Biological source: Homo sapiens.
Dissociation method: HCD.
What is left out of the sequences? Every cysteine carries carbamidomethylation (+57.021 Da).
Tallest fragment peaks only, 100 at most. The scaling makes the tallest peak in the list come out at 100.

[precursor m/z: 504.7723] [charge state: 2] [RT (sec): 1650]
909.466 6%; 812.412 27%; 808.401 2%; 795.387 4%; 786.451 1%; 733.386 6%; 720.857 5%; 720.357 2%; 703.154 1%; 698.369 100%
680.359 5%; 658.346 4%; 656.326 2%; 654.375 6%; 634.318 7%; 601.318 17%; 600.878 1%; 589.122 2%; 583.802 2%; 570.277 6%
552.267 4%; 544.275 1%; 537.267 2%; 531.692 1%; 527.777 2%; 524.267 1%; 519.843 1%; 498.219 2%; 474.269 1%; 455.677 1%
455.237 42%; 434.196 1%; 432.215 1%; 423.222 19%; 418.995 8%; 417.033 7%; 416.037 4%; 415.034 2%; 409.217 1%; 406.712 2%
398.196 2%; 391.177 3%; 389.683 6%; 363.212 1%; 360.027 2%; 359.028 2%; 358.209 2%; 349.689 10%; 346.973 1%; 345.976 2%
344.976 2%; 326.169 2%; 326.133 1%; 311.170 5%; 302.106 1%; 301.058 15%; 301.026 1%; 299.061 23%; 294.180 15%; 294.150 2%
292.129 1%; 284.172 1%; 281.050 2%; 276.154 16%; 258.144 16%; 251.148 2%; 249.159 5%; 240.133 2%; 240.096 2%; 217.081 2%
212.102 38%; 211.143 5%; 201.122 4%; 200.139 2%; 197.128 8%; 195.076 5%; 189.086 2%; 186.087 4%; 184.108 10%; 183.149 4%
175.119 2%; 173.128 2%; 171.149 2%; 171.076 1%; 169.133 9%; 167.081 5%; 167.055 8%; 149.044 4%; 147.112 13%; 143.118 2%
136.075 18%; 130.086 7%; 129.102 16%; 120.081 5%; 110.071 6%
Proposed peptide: VPNPPIDEK (confidence 99%)
Mods: none
Explained intensity: 63%
Backbone bonds with an ion: 7 of 8
Residues whose order the peaks leave open: P5-I6
Assignments: y_1 at 147.11 | y_2 at 276.15 | y_3 at 391.18 | y_5 at 601.32 | y_6 at 698.37 | y_6^2 at 349.69 | y_7 at 812.41 | y_7^2 at 406.71 | y_8 at 909.47 | y_8^2 at 455.24 | b_2 at 197.13 | b_3 at 311.17 | b_7 at 733.39 | y_1-18 at 129.10 | y_1-17 at 130.09 | y_2-18 at 258.14 | y_6-18 at 680.36 | y_7-17 at 795.39 | y_7-17^2 at 398.20 | a_2 at 169.13 | int(PI-28) at 183.15 | int(PN-28) at 184.11 | int(PI) at 211.14 | int(PN) at 212.10 | int(PID) at 326.17 | int(PPID) at 423.22 | int(PPIDE) at 552.27 | int(PNPPID) at 634.32